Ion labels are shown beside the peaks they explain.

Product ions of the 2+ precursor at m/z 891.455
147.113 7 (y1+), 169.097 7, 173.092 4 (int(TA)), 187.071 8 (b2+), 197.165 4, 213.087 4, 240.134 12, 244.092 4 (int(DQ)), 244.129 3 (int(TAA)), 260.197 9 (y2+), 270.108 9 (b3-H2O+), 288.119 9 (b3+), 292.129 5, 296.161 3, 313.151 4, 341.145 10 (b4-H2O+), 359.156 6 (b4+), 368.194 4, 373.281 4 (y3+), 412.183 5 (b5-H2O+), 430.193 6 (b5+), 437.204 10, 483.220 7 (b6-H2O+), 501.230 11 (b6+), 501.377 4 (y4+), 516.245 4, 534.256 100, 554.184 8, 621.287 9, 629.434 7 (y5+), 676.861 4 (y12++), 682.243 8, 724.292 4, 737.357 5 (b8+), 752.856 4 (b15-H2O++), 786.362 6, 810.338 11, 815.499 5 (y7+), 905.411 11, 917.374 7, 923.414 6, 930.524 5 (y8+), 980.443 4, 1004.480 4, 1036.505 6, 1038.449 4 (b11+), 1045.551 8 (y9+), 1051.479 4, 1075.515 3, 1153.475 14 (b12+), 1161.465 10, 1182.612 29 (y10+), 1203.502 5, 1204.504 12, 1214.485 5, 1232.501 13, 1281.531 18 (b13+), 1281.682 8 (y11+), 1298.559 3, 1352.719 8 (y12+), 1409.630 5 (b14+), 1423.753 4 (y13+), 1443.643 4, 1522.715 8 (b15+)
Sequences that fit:
* GETAAAVHDDADQKIIK (prob. 99%)
Elemental formula: C75H124N22O28; Theoretical neutral mass: 1780.8955 Da; Matched intensity: 45%; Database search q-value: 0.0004; Precursor neutral mass: 1780.895 Da; Order not fixed by the main ion series: G1-E2

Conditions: The analysed material came from Caenorhabditis elegans. Recorded for this sample: strain: syp-4::ha(ie29); gfp::cosa-1(meIs8); genotype: HA-tagged SYP-4, GFP-tagged COSA-1; material: meiotic nuclei from germline; time: young adult (48 hours after L1); medium: peptone-enriched nematode growth medium with E. coli OP50; treatment: bait: anti-HA antibody (SYP-4::HA); extract: anti-HA immunoprecipitation, in-gel digestion. Peptides were generated by digestion with chymotrypsin.